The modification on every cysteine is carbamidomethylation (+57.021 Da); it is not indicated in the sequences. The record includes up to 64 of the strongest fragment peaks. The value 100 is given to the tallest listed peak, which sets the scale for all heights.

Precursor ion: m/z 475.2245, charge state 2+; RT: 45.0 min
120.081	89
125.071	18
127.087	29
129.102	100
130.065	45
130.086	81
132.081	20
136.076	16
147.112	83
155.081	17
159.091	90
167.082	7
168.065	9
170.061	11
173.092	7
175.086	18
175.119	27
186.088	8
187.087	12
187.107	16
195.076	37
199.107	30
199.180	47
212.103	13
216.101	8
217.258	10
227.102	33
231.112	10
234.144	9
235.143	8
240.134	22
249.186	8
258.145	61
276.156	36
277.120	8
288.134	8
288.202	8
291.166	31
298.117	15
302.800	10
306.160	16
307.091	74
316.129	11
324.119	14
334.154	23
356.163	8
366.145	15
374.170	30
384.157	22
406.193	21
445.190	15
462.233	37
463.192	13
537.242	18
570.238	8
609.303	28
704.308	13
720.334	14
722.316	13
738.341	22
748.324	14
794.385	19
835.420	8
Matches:
  NPEFWEK - high
Chemical formula: C45H60N10O13
Calculated mass: 948.4341 Da
Mass error: +0.3 ppm
Explained intensity: 47%
Backbone bonds with an ion: 5 of 6
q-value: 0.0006
Observed mass: 948.434 Da
Order not fixed by the main ion series: N1-P2
Assignments: immonium F at 120.08, y1-H2O at 129.10, y1-NH3 at 130.09, y1 at 147.11, immonium W at 159.09, b2-NH3 at 195.08, b2 at 212.10, y2-H2O at 258.15, y2 at 276.16, b3-NH3 at 324.12, internal PEF-H2O at 356.16, internal PEF at 374.17, y3 at 462.23, y4 at 609.30, y5-H2O at 720.33, y5 at 738.34

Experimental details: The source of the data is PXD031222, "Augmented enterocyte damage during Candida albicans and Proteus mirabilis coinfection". Species listed for the study: Candida albicans and Proteus mirabilis HI4320. Experimental condition: strain: HI4320; medium: KBM cell culture medium; treatment: none (unconditioned medium); time: 5 h. The proteins were cleaved with trypsin. Spectra were acquired on Q Exactive HF.